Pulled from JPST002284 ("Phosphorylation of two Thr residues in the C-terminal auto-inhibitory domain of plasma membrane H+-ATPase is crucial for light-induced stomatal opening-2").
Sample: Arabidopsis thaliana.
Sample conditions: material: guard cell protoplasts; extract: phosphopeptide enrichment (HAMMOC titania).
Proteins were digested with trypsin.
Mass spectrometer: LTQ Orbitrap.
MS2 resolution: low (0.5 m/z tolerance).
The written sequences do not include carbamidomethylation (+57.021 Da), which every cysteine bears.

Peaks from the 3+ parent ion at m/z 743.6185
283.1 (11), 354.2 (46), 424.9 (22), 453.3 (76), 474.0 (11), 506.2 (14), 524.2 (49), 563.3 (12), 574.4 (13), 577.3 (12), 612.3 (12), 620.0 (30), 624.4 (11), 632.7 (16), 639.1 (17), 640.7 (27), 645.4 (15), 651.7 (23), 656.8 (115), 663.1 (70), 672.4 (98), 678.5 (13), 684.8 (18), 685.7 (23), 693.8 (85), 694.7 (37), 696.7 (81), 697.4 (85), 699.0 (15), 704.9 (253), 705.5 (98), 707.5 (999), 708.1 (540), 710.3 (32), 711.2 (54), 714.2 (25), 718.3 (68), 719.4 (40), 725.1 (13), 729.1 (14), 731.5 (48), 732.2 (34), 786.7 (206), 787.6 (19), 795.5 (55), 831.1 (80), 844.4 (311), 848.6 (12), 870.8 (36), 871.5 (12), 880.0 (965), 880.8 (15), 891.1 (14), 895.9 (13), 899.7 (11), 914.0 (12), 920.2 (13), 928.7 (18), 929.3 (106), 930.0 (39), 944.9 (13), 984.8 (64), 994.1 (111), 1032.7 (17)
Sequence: EIEVADYES[Phospho]S[Phospho]DEDRHFK
Assignment confidence: good
Modified residues: phosphorylation on S9 and phosphorylation on S10; Elemental formula: C88H131N23O41P2; Explained intensity: 42%
Explained peaks: 640.7 [y9++]; 705.5 [y10++ +E]; 786.7 [y11++ +Y]; 844.4 [y12++ +D]; 880.0 [y13++ +A]; 620.0 [y14+++ +V]; 994.1 [y15++ +E]; 663.1 [y15+++]; 795.5 [y12-H3PO4++]; 870.8 [y13-H2O++]; 354.2 [b3-H2O]; 453.3 [b4-H2O]; 696.7 [y10-NH3++ or y10-H2O++]; 831.1 [y13-H3PO4++ or y6]; 929.3 [y14++ or y7-NH3]